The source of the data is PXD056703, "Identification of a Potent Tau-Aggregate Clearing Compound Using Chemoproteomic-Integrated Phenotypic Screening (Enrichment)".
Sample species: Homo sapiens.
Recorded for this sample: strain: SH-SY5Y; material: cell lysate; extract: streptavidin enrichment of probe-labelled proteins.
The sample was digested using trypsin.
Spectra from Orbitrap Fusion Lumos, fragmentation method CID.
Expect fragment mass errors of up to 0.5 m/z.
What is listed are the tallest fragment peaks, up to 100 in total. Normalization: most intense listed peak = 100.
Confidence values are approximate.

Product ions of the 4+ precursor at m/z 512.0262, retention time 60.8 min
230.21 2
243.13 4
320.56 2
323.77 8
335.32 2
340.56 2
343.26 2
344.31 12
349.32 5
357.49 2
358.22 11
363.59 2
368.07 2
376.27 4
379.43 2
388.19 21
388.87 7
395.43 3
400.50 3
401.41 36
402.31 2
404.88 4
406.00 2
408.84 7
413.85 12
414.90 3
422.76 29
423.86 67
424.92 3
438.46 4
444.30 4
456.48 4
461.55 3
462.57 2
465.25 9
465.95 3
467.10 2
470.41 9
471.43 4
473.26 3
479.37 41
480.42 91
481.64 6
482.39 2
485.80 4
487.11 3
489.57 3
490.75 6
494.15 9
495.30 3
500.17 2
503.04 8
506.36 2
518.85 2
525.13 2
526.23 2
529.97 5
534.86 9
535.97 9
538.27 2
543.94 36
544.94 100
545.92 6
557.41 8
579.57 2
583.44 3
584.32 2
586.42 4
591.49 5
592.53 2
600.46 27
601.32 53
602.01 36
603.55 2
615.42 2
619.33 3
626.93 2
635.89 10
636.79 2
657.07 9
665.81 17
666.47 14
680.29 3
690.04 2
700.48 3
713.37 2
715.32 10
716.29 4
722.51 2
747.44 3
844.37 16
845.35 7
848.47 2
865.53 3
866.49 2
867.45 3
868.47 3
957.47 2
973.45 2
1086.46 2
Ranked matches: {"SNRDELELELAENRK[TMT6plex]": "very high, 99%"}
Modifications: a TMT 6/10/11-plex tag on K15 | Elemental formula: C82[13C]4H146N25[15N]O31 | Explained intensity: 68% | Cleavages seen: 9 of 14 | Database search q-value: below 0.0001 | Residues whose order the peaks leave open: S1-D4, E5-L6, N13-R14
Peaks accounted for: 376.27 = y1 | 388.19 = y4²⁺ | 423.86 = y5²⁺ | 480.42 = y6²⁺ | 544.94 = y7²⁺ | 601.32 = y8²⁺ | 401.41 = y8³⁺ | 665.81 = y9²⁺ | 473.26 = b4 | 715.32 = b6 | 844.37 = b7 | 422.76 = b7²⁺ | 957.47 = b8 | 479.37 = b8²⁺ | 543.94 = b9²⁺ | 600.46 = b10²⁺ | 635.89 = b11²⁺ | 700.48 = b12²⁺ | 535.97 = y7-H2O²⁺ | 657.07 = y9-H2O²⁺ | 413.85 = b7-H2O²⁺ | 470.41 = b8-H2O²⁺ | 534.86 = b9-H2O²⁺ | 557.41 = b14³⁺ or y12-H2O³⁺ | 716.29 = b6+i | 845.35 = b7+i